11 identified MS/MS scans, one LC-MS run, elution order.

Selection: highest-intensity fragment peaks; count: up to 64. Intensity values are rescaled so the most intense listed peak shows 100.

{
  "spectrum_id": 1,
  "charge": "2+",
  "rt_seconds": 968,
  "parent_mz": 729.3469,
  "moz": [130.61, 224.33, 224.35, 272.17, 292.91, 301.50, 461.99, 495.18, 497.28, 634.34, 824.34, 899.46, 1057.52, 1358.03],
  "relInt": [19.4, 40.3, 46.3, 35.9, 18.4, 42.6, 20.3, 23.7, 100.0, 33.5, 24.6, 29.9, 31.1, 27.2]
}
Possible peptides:
* (+42.01)-TEQASGAHHPQPR - 90%
Fragment assignments:
272.17: y2
497.28: y4
634.34: y5
899.46: y8
1057.52: y10
824.34: b8

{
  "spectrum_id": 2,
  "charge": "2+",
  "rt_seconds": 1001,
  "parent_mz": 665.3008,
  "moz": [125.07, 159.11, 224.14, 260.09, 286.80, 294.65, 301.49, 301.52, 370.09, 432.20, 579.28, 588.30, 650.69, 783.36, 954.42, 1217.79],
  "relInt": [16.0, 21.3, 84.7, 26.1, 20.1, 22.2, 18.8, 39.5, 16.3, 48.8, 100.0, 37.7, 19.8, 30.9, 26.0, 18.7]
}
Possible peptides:
* GDSVGNPDRPC(+57.02)R - 90%
Fragment assignments:
432.20: y3
588.30: y4
579.28: y10 2+
260.09: b3
783.36: y6-NH3
954.42: y8-NH3

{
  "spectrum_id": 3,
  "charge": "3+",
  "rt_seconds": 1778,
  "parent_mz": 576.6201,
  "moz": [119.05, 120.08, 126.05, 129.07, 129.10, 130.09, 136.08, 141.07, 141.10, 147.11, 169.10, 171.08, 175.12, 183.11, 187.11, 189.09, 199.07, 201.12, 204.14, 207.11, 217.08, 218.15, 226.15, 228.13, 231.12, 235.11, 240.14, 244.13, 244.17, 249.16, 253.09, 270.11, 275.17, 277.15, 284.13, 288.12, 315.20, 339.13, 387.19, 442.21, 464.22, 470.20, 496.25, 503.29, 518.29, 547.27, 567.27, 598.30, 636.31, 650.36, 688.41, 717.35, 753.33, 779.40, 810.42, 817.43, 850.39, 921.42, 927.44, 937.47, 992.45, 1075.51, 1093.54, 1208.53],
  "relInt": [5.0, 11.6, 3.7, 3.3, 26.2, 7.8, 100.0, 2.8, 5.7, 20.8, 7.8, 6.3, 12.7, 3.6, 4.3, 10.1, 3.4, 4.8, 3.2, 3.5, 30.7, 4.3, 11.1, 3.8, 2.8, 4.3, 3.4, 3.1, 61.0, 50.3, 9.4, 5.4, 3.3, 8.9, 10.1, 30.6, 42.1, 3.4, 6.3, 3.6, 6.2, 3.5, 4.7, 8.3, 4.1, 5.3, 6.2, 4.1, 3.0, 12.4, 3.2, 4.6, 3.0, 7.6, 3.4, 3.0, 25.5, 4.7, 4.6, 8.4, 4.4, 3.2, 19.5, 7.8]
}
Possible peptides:
* YLSEAAPADWKHDPK - 90%
Fragment assignments:
147.11: y1
244.17: y2
496.25: y4
810.42: y6
1093.54: y9
547.27: y9 2+
277.15: b2
129.10: y1-H2O
130.09: y1-NH3
226.15: y2-H2O
717.35: y13-H2O 2+
249.16: a2
141.10: internal AP-CO
169.10: internal AP
183.11: internal LS-H2O
189.09: internal SE-CO
199.07: internal SE-H2O
201.12: internal LS
217.08: internal SE
240.14: internal AAP
253.09: internal HD
270.11: internal SEA-H2O
284.13: internal PAD
288.12: internal SEA
470.20: internal PADW
567.27: internal DWKH
598.30: internal PADWK
136.08: immonium Y

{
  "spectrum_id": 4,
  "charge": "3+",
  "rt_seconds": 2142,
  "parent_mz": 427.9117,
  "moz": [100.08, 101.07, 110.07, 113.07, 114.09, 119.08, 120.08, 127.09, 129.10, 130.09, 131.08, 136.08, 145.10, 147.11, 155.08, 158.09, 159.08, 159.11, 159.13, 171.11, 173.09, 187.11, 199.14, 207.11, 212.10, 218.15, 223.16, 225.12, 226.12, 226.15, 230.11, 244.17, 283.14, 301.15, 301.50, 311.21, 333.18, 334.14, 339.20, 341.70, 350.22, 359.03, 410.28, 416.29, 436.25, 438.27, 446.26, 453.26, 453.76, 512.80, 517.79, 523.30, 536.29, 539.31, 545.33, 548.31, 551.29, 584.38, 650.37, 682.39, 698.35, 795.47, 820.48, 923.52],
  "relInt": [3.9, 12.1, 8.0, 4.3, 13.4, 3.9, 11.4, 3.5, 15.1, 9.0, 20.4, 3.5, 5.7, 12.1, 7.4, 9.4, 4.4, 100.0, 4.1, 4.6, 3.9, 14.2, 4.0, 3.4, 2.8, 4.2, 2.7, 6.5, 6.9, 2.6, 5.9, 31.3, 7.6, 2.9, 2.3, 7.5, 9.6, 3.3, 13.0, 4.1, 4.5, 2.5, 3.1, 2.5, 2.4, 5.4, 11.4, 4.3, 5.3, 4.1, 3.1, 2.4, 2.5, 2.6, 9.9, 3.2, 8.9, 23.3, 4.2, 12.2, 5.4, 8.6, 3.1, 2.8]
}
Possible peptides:
* SVATQLHVLGEK - 99%
Fragment assignments:
147.11: y1
333.18: y3
446.26: y4
545.33: y5
682.39: y6
341.70: y6 2+
795.47: y7
923.52: y8
512.80: y9 2+
548.31: y10 2+
187.11: b2
129.10: y1-H2O
130.09: y1-NH3
453.26: y8-H2O 2+
453.76: y8-NH3 2+
159.11: a2
145.10: internal AT-CO
155.08: internal AT-H2O
171.11: internal VA
173.09: internal AT
212.10: internal TQ-H2O
230.11: internal TQ
283.14: internal ATQ-H2O
301.15: internal ATQ
350.22: internal LHV
101.07: immonium Q
110.07: immonium H

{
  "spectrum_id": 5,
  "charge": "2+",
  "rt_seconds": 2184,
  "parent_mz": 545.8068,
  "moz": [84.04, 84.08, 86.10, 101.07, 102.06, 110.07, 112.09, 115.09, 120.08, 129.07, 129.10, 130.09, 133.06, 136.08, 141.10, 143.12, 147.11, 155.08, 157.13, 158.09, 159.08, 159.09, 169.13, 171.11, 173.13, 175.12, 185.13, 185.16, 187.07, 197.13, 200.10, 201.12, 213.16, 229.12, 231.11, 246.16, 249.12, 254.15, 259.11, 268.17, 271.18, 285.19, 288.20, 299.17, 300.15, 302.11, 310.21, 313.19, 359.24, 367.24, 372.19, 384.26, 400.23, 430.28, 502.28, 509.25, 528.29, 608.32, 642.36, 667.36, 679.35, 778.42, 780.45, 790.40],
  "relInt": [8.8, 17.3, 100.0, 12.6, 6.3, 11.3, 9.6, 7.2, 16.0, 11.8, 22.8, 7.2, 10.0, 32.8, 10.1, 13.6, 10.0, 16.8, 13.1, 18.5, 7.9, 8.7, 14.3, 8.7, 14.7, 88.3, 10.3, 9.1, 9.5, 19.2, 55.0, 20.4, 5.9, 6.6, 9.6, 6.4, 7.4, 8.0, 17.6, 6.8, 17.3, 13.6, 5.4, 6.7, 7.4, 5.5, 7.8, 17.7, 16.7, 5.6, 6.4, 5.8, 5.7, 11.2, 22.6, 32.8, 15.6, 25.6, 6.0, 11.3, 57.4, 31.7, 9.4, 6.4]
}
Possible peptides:
* GAALVAVGGYGR - 99%
Fragment assignments:
175.12: y1
509.25: y5
608.32: y6
679.35: y7
778.42: y8
129.07: b2
200.10: b3
313.19: b4
158.09: y1-NH3
101.07: a2
285.19: a4
143.12: internal VA-CO
157.13: internal AL-CO
171.11: internal VA
185.13: internal AL
185.16: internal LV-CO
213.16: internal LV
86.10: immonium L/I
112.09: immonium R-NH3
136.08: immonium Y

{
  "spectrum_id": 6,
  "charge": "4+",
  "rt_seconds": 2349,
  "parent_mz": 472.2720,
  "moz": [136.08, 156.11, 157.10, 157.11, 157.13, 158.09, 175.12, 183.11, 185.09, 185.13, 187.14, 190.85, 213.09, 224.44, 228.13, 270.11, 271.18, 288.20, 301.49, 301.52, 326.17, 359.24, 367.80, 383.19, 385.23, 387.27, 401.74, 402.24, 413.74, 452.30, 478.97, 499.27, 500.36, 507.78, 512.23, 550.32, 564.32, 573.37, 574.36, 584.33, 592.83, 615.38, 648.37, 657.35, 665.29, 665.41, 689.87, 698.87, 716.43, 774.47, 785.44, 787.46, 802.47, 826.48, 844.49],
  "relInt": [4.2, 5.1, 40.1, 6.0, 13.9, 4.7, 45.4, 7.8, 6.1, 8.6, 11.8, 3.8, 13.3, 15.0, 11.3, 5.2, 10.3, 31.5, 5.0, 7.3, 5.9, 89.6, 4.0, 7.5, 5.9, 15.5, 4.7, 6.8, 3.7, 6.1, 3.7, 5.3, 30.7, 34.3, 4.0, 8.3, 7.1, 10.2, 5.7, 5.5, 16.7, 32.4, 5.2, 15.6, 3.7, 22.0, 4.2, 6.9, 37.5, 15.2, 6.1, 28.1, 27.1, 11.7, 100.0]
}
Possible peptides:
* RPVVVNHPDLGETIAIR - 99%
Fragment assignments:
175.12: y1
288.20: y2
359.24: y3
573.37: y5
452.30: b4
665.41: b6
802.47: b7
401.74: b7 2+
507.78: b9 2+
564.32: b10 2+
592.83: b11 2+
657.35: b12 2+
157.11: y1-H2O
158.09: y1-NH3
271.18: y2-NH3
785.44: b7-NH3
499.27: b9-NH3 2+
698.87: b13-H2O 2+
774.47: a7
157.13: internal IA-CO
185.09: internal PD-CO
185.13: internal IA
213.09: internal PD
326.17: internal PDL
383.19: internal PDLG

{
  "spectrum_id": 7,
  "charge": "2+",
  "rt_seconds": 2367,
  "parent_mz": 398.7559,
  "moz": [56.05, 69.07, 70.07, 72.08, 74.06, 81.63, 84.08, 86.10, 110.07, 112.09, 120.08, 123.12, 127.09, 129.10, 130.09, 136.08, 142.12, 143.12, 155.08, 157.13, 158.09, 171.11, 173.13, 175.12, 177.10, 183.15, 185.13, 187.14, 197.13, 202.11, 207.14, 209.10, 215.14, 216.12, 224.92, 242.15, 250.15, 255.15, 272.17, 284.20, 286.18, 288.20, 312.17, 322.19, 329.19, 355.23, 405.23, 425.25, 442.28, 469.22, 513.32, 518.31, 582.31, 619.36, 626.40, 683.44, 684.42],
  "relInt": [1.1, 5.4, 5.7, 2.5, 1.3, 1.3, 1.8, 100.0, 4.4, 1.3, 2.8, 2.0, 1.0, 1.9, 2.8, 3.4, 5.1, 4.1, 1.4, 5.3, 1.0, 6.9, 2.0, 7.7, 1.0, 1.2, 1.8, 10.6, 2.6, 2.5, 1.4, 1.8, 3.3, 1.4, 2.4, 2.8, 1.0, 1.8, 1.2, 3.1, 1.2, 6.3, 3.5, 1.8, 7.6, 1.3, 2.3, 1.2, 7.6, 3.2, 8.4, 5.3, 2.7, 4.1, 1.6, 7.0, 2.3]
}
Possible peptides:
* IGLALGPR - 99%
Fragment assignments:
175.12: y1
272.17: y2
329.19: y3
442.28: y4
513.32: y5
626.40: y6
171.11: b2
284.20: b3
355.23: b4
158.09: y1-NH3
255.15: y2-NH3
312.17: y3-NH3
425.25: y4-NH3
143.12: a2
127.09: internal GP-CO
155.08: internal GP
157.13: internal LA-CO
185.13: internal LA
242.15: internal GLA
70.07: immonium P
86.10: immonium L/I
112.09: immonium R-NH3

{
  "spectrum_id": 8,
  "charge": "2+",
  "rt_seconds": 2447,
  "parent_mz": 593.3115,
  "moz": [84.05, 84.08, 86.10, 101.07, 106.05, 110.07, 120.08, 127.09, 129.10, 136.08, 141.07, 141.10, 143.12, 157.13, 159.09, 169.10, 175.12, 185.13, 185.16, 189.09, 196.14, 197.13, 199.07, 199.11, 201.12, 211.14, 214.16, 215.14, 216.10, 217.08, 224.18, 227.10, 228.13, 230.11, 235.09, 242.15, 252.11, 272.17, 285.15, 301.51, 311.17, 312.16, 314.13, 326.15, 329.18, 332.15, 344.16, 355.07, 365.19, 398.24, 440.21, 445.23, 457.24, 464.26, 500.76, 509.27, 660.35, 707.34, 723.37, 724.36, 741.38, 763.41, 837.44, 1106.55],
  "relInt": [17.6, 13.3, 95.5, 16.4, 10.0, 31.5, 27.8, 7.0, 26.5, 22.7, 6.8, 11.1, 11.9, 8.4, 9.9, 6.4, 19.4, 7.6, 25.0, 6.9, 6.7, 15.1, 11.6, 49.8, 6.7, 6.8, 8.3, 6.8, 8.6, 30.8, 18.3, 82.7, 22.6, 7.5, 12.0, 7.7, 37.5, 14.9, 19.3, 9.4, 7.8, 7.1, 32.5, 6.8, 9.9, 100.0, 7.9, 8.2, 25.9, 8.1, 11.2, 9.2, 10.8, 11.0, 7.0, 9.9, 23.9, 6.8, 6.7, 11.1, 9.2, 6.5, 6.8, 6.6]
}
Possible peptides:
* INTQLGNLPES - 99%
Fragment assignments:
106.05: y1
332.15: y3
445.23: y4
228.13: b2
329.18: b3
457.24: b4
741.38: b7
217.08: y2-H2O
314.13: y3-H2O
311.17: b3-H2O
312.16: b3-NH3
440.21: b4-NH3
723.37: b7-H2O
724.36: b7-NH3
837.44: b8-NH3
285.15: internal LGN
326.15: internal NTQ-H2O
344.16: internal NTQ
398.24: internal LGNL
84.05: immonium E-H2O
86.10: immonium L/I
101.07: immonium Q

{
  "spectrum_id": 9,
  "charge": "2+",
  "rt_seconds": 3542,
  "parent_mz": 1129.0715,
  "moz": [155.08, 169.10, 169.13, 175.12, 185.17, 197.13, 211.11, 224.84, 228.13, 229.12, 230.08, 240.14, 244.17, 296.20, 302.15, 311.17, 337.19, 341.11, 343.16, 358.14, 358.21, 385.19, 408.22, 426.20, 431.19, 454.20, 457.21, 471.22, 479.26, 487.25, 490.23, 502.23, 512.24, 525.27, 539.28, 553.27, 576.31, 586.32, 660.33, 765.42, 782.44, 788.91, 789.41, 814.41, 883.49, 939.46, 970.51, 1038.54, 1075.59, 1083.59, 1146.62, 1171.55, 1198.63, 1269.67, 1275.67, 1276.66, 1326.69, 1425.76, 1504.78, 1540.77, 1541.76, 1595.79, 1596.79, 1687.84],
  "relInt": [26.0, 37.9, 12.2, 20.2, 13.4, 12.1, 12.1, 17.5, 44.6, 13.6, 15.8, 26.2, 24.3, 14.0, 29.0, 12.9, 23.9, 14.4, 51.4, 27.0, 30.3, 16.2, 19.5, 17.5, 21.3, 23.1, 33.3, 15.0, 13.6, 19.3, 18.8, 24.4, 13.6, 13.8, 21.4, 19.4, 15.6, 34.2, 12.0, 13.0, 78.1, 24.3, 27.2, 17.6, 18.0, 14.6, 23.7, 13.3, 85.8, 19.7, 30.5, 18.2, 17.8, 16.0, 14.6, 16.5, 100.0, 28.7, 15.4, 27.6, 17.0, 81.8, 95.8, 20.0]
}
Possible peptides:
* VQNDLFDVGADLSTPVVENPK - 98%
Fragment assignments:
244.17: y2
358.21: y3
487.25: y4
586.32: y5
782.44: y7
883.49: y8
970.51: y9
1198.63: y11
1269.67: y12
1326.69: y13
1425.76: y14
1540.77: y15
1687.84: y16
228.13: b2
457.21: b4
765.42: y7-NH3
211.11: b2-NH3
553.27: b5-NH3
296.20: internal PVV
343.16: internal NDL
358.14: internal QND
471.22: internal QNDL
490.23: internal NDLF
539.28: internal PVVEN

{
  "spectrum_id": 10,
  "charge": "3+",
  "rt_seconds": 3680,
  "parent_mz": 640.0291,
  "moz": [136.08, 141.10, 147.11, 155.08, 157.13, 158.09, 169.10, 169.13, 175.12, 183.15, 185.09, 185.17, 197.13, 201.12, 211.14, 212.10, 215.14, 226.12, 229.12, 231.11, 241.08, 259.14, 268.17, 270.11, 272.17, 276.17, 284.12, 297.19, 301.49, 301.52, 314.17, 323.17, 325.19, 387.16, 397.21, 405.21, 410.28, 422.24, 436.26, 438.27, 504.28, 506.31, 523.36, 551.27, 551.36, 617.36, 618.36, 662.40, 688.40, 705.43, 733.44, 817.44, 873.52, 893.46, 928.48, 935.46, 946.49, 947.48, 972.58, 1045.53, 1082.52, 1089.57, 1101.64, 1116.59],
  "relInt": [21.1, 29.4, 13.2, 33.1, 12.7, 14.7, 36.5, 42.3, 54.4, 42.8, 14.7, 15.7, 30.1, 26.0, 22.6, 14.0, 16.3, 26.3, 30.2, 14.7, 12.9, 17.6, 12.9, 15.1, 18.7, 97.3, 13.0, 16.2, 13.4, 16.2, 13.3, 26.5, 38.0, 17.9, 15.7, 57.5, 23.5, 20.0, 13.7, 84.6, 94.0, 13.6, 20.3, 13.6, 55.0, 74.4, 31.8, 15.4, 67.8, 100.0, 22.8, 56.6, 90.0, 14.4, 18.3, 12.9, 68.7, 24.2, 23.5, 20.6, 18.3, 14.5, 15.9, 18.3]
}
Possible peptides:
* IPAGVLPGPAVEEALVETR - 99%
Fragment assignments:
175.12: y1
276.17: y2
405.21: y3
504.28: y4
617.36: y5
688.40: y6
817.44: y7
946.49: y8
1045.53: y9
1116.59: y10
211.14: b2
438.27: b5
551.36: b6
705.43: b8
873.52: b10
972.58: b11
1101.64: b12
158.09: y1-NH3
259.14: y2-NH3
928.48: y8-H2O
183.15: a2
410.28: a5
523.36: a6
141.10: internal PA-CO
155.08: internal PG
169.10: internal PA
201.12: internal VE-CO
226.12: internal PAG
229.12: internal VE
268.17: internal LPG
314.17: internal EAL
323.17: internal PGPA
325.19: internal PAGV
397.21: internal PAVE
422.24: internal PGPAV

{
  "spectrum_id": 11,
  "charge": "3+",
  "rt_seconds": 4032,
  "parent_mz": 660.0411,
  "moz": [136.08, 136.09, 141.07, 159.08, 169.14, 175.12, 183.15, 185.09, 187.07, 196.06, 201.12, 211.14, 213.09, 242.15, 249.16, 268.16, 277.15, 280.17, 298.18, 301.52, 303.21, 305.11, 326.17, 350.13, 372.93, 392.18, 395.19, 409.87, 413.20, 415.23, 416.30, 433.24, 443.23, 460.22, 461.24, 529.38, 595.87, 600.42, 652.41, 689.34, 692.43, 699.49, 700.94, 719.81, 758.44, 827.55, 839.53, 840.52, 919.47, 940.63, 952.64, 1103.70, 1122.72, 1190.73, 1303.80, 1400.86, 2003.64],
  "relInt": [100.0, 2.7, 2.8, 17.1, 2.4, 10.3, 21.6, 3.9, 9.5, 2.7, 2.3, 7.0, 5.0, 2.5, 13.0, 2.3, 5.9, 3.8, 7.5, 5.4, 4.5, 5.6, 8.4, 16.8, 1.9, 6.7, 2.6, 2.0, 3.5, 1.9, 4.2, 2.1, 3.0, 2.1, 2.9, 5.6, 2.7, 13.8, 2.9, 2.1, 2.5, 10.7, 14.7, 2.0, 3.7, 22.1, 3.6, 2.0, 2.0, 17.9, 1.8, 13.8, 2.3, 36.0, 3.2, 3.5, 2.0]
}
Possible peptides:
* DAYLDPISYLQVALLKR - 99%
Fragment assignments:
175.12: y1
303.21: y2
416.30: y3
529.38: y4
600.42: y5
699.49: y6
827.55: y7
940.63: y8
1103.70: y9
1190.73: y10
595.87: y10 2+
1303.80: y11
652.41: y11 2+
1400.86: y12
700.94: y12 2+
758.44: y13 2+
187.07: b2
350.13: b3
159.08: a2
183.15: internal PI-CO
185.09: internal DP-CO
201.12: internal IS
211.14: internal PI
213.09: internal DP
242.15: internal LQ
249.16: internal YL-CO
277.15: internal YL
280.17: internal PIS-H2O
298.18: internal PIS
326.17: internal LDP
392.18: internal YLD
461.24: internal PISY
136.08: immonium Y

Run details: Biological source: Streptomyces peucetius subsp. caesius. Proteins were digested with trypsin. Mass spectrometer: Q Exactive HF. Fragmentation method: HCD.